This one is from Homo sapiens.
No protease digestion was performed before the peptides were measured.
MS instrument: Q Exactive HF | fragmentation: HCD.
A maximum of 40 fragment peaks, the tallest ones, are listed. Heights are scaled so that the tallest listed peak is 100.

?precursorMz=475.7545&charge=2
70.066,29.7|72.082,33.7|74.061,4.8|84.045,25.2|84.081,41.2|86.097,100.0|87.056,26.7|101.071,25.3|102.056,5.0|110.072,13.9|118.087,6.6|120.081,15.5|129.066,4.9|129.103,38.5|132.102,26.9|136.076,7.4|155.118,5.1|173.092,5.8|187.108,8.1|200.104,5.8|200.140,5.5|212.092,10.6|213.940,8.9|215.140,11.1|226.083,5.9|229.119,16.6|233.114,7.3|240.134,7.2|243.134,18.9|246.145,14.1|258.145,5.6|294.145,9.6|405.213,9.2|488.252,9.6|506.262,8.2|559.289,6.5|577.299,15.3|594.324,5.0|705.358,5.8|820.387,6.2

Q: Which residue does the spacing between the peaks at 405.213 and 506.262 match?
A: Gap of 101.049 observed, consistent with residue mass 101.048 for threonine (T).

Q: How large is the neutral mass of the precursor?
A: Using (m/z − 1.00728) × 2, the mass is 949.494 Da.

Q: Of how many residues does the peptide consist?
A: 8 residues in total.

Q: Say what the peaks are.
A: 132.102 y1 +L; 246.145 y2 +N; 258.145 b2 +KE; 405.213 b3 +F; 506.262 b4 +T; 577.299 b5 +A; 705.358 b6 +Q; 229.119 y2-17; 240.134 b2-18; 488.252 b4-18; 559.289 b5-18; 74.061 imm. T; 84.045 imm. E-18; 84.081 imm. K-17; 86.097 imm. L/I; 87.056 imm. N; 101.071 imm. Q; 102.056 imm. E; 120.081 imm. F

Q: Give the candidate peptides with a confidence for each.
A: {"KEFTAQNL": 0.99}

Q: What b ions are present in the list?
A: b2, b3, b4, b5 and b6.

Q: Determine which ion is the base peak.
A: m/z 86.097 is imm. L/I: the immonium ion of leucine or isoleucine.